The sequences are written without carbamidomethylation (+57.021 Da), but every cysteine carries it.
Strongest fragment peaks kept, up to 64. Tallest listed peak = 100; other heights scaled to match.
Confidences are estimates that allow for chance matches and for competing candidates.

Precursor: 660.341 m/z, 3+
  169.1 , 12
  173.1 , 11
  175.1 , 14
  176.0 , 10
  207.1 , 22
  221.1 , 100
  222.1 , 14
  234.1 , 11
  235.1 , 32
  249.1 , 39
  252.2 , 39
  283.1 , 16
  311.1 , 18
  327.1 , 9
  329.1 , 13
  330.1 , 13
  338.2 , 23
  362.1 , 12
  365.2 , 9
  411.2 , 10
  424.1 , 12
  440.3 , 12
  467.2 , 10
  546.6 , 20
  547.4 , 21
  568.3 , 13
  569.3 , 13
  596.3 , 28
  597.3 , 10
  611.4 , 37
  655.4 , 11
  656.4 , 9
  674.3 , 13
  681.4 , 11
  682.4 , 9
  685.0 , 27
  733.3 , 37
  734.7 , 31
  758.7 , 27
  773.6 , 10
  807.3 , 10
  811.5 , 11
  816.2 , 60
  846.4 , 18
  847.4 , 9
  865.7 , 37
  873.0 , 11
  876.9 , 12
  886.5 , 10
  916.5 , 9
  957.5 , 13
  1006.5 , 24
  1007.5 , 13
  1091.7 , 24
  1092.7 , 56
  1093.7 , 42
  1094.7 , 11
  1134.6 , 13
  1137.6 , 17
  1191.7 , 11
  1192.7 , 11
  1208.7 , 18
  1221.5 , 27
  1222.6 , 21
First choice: FSLYFLAYEDK(+8.01)NDIPK(+8.01)
Assignment confidence: very high, 99%
Modifications: a heavy SILAC label on K11 and a heavy SILAC label on K16 | Molecular formula: C82[13C]12H135N15[15N]4O27 | Calculated mass: 1978.0059 Da | Matched intensity: 24% | Bonds covered: 9 of 15 | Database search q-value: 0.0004 | Protein: Lactoylglutathione lyase (GLO1, Q04760) | Position in protein: 68-83 | Order taken from the database: F5-L6, Y8-E9, D10-D13, P15-K16
Peak labels: a2 at 207.1; y2-H2O at 234.1; b2 at 235.1; y2 at 252.2; y3 at 365.2; y15+++ at 611.4; y12++ at 734.7; y13++ at 816.2; y14++ at 873.0; y15++ at 916.5; b9 at 1134.6; y9 at 1137.6; y10 at 1208.7

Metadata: Origin (species): Homo sapiens. Digestion of the proteins employed trypsin. These are HCD spectra acquired on Orbitrap Ascend. Fragment tolerance: 0.5 m/z.